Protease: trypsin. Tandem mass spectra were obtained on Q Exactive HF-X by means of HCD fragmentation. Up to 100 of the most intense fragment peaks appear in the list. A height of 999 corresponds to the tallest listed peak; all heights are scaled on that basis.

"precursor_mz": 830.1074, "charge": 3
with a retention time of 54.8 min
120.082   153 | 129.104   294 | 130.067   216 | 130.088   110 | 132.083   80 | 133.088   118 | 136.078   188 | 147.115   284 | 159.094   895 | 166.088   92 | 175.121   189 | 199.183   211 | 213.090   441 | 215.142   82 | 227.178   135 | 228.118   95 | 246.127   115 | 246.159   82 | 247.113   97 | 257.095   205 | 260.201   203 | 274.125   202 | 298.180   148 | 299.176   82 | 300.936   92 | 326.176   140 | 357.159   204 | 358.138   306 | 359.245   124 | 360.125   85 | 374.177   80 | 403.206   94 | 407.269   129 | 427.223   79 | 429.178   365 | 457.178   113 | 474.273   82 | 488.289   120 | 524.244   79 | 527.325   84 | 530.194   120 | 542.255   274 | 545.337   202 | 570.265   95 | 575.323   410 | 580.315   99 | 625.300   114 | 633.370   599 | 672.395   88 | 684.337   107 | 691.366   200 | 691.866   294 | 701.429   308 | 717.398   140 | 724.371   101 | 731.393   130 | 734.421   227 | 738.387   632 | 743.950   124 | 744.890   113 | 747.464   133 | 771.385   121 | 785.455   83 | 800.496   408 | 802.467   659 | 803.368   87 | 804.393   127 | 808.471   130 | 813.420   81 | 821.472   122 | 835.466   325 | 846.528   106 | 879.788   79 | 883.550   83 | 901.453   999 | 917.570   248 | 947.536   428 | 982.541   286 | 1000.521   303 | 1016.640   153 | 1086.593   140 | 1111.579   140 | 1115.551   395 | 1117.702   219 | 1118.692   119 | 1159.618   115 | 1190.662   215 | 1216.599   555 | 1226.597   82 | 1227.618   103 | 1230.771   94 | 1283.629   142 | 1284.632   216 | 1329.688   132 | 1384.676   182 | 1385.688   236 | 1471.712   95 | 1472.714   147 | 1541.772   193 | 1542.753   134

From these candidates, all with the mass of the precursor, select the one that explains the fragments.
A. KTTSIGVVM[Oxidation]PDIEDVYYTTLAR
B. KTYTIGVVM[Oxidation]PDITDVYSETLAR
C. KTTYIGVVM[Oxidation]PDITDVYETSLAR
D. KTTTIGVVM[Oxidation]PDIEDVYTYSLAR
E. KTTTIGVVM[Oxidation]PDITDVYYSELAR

Selected: E, KTTTIGVVM[Oxidation]PDITDVYYSELAR. Matched b and y fragment ions: 4 for A, 3 for B, 3 for C, 14 for D and 21 for E.

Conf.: 99%
Annotation: 901.453 = y7 | 738.387 = y6 | 1216.599 = y10 | 947.536 = b9 | 575.323 = y5 | 800.496 = b8 | 1115.551 = y9 | 701.429 = b7 | 1000.521 = y8 | 542.255 = PDITD internal | 545.337 = b5 | 1541.772 = y13 | 175.121 = y1 | 136.078 = immonium Y | 326.176 = PDI internal | 1329.688 = y11 | 359.245 = y3 | 771.385 = y13++ | 488.289 = y4 | 1159.618 = b11 | 744.890 = b14++ | 580.315 = b11++ | 403.206 = GVVM[Oxidation] internal | 360.125 = M[Oxidation]PD internal | 527.325 = b5-H2O | 246.159 = y2 | 474.273 = b9++ | 427.223 = PDIT internal
Another precursor seems to contribute: WSTGDEFTTPEFIK (2+), giving 147.115 = y1 | 260.201 = y2 | 407.269 = y3 | 633.370 = y5 | 734.421 = y6 | 835.466 = y7 | 982.541 = y8 | 1111.579 = y9 | 1283.629 = y11 | 1384.676 = y12 | 1471.712 = y13